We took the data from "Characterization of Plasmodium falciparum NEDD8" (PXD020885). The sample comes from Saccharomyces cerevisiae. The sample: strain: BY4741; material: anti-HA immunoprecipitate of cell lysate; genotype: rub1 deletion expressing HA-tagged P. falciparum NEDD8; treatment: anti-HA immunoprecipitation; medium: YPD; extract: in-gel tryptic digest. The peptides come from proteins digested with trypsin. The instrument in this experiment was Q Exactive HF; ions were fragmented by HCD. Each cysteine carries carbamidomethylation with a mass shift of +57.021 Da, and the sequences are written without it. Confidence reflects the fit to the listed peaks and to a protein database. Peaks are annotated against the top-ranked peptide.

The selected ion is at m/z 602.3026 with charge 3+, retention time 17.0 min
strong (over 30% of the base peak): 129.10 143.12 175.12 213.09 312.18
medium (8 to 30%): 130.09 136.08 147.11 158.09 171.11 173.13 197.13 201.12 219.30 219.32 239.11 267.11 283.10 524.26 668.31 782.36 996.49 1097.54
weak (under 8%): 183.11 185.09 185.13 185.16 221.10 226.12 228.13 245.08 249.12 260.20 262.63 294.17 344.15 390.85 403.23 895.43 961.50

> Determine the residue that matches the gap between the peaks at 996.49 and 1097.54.
The distance between the peaks is 101.05, which fits the residue mass of threonine (T), 101.05.

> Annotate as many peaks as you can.
175.12: y(1)+ +R | 312.18: y(2)+ +H | 524.26: y(4)+ +PD | 262.63: y(4)++ | 668.31: y(6)+ +GS | 782.36: y(7)+ +N | 895.43: y(8)+ +L | 996.49: y(9)+ +T | 1097.54: y(10)+ +T | 171.11: b(2)+ +GL | 158.09: y(1)-NH3+ | 294.17: y(2)-H2O+ | 143.12: a(2)+ | 173.13: LS-CO internal | 183.11: LS-H2O internal | 185.09: SP internal | 201.12: LS internal | 221.10: HT-H2O internal | 228.13: LN internal | 239.11: HT internal | 267.11: EH internal

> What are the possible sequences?
GLLSAEHTTLNGSPDHR - confident